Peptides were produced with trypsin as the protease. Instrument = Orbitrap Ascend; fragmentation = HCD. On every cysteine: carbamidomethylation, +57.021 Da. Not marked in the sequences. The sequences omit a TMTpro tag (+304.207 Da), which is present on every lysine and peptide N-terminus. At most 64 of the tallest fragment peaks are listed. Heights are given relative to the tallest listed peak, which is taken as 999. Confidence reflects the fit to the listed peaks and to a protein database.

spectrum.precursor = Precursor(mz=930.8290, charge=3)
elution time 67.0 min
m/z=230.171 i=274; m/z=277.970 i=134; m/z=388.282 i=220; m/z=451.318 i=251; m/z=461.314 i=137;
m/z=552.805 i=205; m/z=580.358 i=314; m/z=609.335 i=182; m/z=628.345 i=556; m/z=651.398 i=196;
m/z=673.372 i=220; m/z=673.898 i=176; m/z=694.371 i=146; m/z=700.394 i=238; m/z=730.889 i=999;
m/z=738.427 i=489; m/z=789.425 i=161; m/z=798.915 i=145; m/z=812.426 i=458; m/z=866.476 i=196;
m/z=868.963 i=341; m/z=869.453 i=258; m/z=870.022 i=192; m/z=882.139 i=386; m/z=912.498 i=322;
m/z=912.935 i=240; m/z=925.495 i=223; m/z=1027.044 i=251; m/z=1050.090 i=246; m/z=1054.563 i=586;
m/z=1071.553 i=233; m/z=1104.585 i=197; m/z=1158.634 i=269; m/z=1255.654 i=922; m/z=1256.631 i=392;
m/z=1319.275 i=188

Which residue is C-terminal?
Glutamate, i.e. E.

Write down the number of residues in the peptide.
It has 19 residues.

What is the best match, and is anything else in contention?
RMEAQALLQDYISTQSAKE (confidence 0.99)

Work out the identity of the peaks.
b10 2+ = 730.89, y7 = 1054.56, y4 = 738.43, b11 2+ = 812.43, b12 2+ = 868.96, b13 2+ = 912.50, y2 = 580.36, b15 2+ = 1027.04, b9 2+ = 673.37, b7 2+ = 552.81, y5 = 866.48, y3 = 651.40, b1 = 461.31

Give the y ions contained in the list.
y2, y3, y4, y5 and y7.

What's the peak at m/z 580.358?
At m/z 580.358 the ion is y2, which denotes the last 2 residues (KE), charge 1+.

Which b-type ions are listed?
b1, b7, b9, b10, b11, b12, b13 and b15.